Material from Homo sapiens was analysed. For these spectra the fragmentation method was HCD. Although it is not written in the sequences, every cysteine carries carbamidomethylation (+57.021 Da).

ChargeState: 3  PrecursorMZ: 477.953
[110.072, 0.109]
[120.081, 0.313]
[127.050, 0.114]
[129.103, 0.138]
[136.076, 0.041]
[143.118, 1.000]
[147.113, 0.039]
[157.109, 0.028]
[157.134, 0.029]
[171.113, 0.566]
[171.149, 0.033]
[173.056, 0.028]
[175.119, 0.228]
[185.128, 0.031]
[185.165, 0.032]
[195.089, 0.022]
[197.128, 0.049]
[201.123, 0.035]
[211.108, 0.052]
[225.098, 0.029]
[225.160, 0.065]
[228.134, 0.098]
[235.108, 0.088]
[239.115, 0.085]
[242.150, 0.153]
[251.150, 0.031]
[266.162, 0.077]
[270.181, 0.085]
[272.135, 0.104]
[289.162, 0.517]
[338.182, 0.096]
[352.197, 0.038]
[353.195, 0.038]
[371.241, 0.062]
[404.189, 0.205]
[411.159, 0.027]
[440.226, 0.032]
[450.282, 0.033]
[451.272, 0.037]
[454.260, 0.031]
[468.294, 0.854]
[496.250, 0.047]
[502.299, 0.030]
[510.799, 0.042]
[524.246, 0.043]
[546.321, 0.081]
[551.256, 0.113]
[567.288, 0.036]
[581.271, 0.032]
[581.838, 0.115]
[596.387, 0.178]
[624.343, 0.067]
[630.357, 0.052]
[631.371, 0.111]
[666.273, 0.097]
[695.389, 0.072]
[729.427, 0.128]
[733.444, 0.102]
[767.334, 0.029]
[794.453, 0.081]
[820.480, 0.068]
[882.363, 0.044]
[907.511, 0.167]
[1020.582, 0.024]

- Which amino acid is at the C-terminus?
  It is arginine (R).

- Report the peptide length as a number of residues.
  Its length is 14 residues.

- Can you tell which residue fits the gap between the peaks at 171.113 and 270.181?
  The step is 99.068; valine (V) has residue mass 99.068 and matches it.

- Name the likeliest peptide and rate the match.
  1. AVVAALSSHKPPVR 99%

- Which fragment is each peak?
  143.118 → a2
468.294 → y4
171.113 → b2
175.119 → y1
596.387 → y5
907.511 → y8
242.150 → int. VAA
581.838 → y11++
631.371 → y12++
110.072 → immonium H
733.444 → y6
270.181 → b3
546.321 → y10++
266.162 → int. HK
820.480 → y7
371.241 → y3
197.128 → int. PV
510.799 → y9++
353.195 → int. SHK
201.123 → int. LS
450.282 → y4-H2O
440.226 → int. SSHK
185.128 → int. AL
454.260 → y8++
225.098 → int. SH
157.134 → int. AL-CO
157.109 → y1-H2O